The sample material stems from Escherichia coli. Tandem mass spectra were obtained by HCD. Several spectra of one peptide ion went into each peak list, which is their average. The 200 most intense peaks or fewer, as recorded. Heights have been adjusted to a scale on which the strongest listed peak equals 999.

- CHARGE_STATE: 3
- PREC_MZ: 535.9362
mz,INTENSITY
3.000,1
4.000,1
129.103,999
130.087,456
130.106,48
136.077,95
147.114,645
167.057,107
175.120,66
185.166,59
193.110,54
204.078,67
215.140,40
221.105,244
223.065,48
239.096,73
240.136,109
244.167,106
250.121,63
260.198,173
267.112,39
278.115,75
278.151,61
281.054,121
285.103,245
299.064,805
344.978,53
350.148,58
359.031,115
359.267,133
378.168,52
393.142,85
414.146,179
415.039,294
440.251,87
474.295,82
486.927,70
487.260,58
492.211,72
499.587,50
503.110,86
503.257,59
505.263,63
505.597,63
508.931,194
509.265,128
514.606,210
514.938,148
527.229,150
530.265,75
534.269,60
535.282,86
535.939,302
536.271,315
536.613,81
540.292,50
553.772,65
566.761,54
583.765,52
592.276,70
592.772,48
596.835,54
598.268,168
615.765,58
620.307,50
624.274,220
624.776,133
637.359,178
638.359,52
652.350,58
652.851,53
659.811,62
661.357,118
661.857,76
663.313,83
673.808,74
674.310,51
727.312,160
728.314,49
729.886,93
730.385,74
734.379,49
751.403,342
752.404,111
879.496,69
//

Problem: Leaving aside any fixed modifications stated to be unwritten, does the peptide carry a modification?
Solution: Yes, the peptide is modified: oxidation on M1.

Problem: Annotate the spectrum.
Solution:
mz,ion
129.103,y1-H2O
130.087,y1-NH3
130.106,y1-H2O 13C
136.077,immonium Y
147.114,y1
221.105,b2-CH4SO
250.121,int NY-CO
260.198,y2
267.112,int HE
278.115,int NY
285.103,b2
350.148,b3-CH4SO
359.267,y3
378.168,int YDV
393.142,int NYD
414.146,b3
440.251,y7 2+
474.295,y4
486.927,y12 3+
487.260,y12 3+ 13C
492.211,int NYDV
514.606,precursor-CH4SO 3+
514.938,precursor-CH4SO 3+ 13C
527.229,b4
530.265,precursor-NH3 3+
534.269,b5-CH4SO
535.939,precursor 3+
536.271,precursor 3+ 13C
536.613,precursor 3+ 13C2
540.292,y9 2+
566.761,b9 2+
596.835,y10 2+
598.268,b5
615.765,b10-NH3 2+
624.274,b10 2+
624.776,b10 2+ 13C
637.359,y5
638.359,y5 13C
652.350,y11-H2O 2+
652.851,y11-H2O 2+ 13C
661.357,y11 2+
661.857,y11 2+ 13C
663.313,b6-CH4SO
673.808,b11 2+
674.310,b11 2+ 13C
727.312,b6
728.314,b6 13C
729.886,y12 2+
730.385,y12 2+ 13C
734.379,y6-NH3
751.403,y6
752.404,y6 13C
879.496,y7

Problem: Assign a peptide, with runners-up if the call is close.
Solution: M(+15.99)HELAEKNYDVIK (prob. 0.99)